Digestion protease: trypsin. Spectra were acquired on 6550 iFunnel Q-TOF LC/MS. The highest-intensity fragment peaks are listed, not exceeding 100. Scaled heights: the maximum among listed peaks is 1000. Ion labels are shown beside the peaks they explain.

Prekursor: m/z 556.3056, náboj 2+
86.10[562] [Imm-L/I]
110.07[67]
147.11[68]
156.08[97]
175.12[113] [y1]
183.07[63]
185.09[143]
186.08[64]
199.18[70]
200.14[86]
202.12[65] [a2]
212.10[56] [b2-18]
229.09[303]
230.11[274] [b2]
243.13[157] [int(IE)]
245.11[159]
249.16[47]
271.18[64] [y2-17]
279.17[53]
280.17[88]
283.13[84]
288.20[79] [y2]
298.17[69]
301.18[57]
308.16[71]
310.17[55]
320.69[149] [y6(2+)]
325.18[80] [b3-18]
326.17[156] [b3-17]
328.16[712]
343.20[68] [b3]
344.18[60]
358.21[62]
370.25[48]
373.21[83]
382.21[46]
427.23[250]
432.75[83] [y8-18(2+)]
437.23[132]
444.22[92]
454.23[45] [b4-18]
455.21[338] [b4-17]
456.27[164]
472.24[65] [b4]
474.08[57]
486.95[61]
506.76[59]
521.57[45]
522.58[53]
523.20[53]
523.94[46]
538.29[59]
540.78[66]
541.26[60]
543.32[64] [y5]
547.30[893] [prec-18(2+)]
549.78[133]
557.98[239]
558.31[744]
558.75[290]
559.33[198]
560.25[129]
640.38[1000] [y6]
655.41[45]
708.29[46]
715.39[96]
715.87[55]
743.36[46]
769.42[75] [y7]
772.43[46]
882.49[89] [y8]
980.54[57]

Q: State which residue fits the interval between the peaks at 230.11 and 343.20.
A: A gap of 113.09 fits leucine or isoleucine (L/I), residue mass 113.08.

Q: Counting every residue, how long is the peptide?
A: It has 10 residues.

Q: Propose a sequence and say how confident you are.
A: QTIEPSPALR, 99%